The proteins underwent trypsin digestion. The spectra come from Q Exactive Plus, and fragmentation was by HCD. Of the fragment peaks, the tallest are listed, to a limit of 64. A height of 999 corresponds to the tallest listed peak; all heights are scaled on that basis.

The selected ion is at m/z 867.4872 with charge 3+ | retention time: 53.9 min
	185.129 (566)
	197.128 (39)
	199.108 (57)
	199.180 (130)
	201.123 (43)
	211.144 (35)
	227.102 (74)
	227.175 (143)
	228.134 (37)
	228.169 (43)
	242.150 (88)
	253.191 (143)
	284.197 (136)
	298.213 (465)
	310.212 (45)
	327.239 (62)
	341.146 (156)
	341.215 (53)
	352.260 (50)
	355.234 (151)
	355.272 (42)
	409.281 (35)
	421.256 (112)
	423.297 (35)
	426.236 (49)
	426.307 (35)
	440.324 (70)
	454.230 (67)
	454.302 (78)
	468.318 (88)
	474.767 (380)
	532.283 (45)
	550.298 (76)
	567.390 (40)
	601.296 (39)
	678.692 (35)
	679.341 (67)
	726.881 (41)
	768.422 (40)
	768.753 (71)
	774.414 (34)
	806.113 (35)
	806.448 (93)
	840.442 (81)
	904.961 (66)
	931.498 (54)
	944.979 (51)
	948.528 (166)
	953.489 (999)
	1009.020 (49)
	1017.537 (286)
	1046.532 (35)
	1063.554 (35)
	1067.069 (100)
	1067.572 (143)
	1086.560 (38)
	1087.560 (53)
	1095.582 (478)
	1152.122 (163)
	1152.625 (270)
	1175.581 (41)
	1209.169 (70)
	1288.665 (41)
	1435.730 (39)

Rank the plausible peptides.
ALLLGVKPENIFIEDLREEFVR 99%

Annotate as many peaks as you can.
- 953.489: y15 2+
- 185.129: b2
- 1095.582: y18 2+
- 298.213: b3
- 474.767: y7 2+
- 1017.537: y16 2+
- 1152.625: y19 2+ isotope
- 948.528: y7
- 1152.122: y19 2+
- 341.146: internal-PEN
- 1067.572: y17 2+ isotope
- 227.175: internal-LL
- 284.197: internal-LLG
- 199.180: internal-LL-CO
- 421.256: y3
- 1067.069: y17 2+
- 806.448: y20 3+ isotope
- 468.318: b5
- 840.442: y13 2+
- 550.298: y4
- 227.102: internal-PE
- 768.753: y19 3+ isotope
- 440.324: a5
- 454.230: internal-PENI
- 679.341: y5
- 904.961: y14 2+
- 199.108: internal-PE-CO
- 931.498: y7-NH3
- 944.979: y15-NH3 2+
- 1009.020: y16-NH3 2+
- 532.283: y8 2+
- 228.169: internal-VK
- 726.881: y11 2+
- 567.390: b6
- 768.422: y19 3+
- 601.296: internal-PENIF
- 1435.730: y11-NH3
- 228.134: internal-NI
- 1046.532: y8-NH3
- 1063.554: y8
- 806.113: y20 3+
- 774.414: y12-H2O 2+